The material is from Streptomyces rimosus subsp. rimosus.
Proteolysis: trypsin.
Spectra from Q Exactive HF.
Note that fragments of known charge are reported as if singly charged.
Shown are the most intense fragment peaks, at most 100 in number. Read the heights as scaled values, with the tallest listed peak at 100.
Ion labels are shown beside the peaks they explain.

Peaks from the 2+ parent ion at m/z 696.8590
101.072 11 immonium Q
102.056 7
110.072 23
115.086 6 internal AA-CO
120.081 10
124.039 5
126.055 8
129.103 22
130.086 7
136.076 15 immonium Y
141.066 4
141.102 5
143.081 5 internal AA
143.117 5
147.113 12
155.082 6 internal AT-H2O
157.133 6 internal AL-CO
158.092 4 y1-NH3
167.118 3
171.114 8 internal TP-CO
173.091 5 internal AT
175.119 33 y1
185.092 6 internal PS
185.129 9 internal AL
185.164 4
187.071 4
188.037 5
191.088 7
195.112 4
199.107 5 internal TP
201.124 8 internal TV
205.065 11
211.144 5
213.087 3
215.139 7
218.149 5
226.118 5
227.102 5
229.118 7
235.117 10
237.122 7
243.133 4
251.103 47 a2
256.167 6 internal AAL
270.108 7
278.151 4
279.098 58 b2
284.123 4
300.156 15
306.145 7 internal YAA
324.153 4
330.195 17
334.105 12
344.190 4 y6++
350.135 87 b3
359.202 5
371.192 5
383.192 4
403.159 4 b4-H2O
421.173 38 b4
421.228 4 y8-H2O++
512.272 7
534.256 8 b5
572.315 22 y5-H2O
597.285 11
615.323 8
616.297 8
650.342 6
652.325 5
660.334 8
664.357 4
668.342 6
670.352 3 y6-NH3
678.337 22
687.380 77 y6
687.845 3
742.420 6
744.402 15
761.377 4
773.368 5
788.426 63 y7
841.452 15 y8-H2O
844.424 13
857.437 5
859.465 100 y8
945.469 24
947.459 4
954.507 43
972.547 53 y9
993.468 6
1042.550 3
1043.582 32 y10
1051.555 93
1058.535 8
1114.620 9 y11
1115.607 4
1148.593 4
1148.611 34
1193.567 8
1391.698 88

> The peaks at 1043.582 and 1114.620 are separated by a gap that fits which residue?
Peak-to-peak difference 71.038; matches alanine (A), residue mass 71.037.

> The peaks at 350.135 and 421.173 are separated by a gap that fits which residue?
They sit 71.038 apart, and that matches alanine (A) (residue mass 71.037).

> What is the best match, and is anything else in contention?
1. DYAALATPSQTVR: 0.99

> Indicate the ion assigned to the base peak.
m/z 859.465 is assigned as y8, that is, the last 8 residues (ATPSQTVR), charge 1+.